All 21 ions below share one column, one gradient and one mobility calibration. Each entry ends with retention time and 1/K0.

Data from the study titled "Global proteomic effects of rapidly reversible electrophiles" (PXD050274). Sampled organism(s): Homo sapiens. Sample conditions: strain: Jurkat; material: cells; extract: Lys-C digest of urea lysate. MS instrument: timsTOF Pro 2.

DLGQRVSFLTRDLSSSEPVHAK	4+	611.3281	33.0	0.869
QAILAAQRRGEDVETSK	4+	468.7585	18.6	0.824
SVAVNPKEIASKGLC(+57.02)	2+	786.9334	27.7	1.058
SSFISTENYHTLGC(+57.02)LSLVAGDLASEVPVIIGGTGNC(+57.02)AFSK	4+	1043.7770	54.8	1.250
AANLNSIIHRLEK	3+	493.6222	31.2	0.754
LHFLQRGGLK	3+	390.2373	22.5	0.716
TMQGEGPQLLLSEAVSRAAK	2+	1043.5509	38.7	1.269
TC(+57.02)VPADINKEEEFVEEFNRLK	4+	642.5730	38.7	0.922
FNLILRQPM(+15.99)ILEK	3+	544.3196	36.2	0.797
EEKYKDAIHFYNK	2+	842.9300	22.5	1.065
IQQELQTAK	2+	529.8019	17.4	0.859
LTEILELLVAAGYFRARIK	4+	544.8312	50.4	0.831
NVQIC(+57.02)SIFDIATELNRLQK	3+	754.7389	48.6	0.983
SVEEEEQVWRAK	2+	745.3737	24.1	1.027
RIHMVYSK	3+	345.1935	16.5	0.714
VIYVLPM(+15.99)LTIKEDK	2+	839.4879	37.6	1.171
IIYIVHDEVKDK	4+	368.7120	23.9	0.731
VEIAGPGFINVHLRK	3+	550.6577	31.5	0.850
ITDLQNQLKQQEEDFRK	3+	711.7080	28.8	0.941
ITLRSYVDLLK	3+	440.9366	37.3	0.772
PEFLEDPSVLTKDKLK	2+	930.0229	32.0	1.146